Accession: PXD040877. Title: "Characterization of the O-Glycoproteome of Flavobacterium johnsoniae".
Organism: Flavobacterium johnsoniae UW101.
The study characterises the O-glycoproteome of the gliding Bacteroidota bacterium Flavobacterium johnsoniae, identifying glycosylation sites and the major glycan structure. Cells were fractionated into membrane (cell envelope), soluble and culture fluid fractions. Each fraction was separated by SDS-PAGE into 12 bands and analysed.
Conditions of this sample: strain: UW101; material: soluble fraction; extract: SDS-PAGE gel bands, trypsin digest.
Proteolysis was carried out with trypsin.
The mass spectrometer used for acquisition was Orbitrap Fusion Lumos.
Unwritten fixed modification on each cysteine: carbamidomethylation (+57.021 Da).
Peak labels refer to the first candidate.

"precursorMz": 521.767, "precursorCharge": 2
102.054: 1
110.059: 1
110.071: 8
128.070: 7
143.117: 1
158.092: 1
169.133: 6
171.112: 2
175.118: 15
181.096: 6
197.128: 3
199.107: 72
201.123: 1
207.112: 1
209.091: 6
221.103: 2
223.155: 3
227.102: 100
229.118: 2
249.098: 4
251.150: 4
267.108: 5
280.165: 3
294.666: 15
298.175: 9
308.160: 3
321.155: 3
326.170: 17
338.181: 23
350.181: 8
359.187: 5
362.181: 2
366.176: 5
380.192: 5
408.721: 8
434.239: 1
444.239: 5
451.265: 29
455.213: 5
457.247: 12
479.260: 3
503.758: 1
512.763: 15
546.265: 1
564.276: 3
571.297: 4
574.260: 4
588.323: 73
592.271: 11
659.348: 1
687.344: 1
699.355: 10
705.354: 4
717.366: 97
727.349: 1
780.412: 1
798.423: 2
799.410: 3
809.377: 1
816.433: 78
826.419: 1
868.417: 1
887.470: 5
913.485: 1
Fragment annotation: y1 +R 175.118 | y2 +Y 338.181 | y3 +I 451.265 | y4 +H 588.323 | y4(2+) 294.666 | y5 +E 717.366 | y5(2+) 359.187 | y6 +V 816.433 | y6(2+) 408.721 | y7 +A 887.470 | y7(2+) 444.239 | b2 +(+26.02)-EA 227.102 | b3 +V 326.170 | b4 +E 455.213 | b5 +H 592.271 | b6 +I 705.354 | b7 +Y 868.417 | y1-17 158.092 | y2-17 321.155 | y3-17 434.239 | y4-17 571.297 | y5-18 699.355 | y5-18(2+) 350.181 | y6-18 798.423 | y6-17 799.410 | b2-18 209.091 | b3-18 308.160 | b5-18 574.260 | b6-18 687.344 | a1 128.070 | a2 199.107 | a3 298.175 | a5 564.276 | precursor-18(2+) 512.763 | int. AV-28 143.117 | int. AV 171.112 | int. VE-28 201.123 | int. HI-28 223.155 | int. VE 229.118 | int. EH-18 249.098 | int. HI 251.150 | int. EH 267.108 | int. EHI-18 362.181 | int. VEH 366.176 | int. EHI 380.192 | int. VEHI 479.260 | immonium E 102.054 | immonium H 110.071
Possible sequences:
#1 (+26.02)-EAVEHIYR, probability 0.90
PTMs: an acetaldehyde adduct on the N-terminus | Theoretical neutral mass: 1041.5243 Da | Share of listed intensity explained: 94% | Cleavages seen: 7 of 7 | From protein: DNA-directed RNA polymerase subunit beta (rpoB, A5FIJ3) | Location: 321-328 | Organism: Flavobacterium johnsoniae | Neutral mass: 1041.519 Da | Residues the ladder does not order: none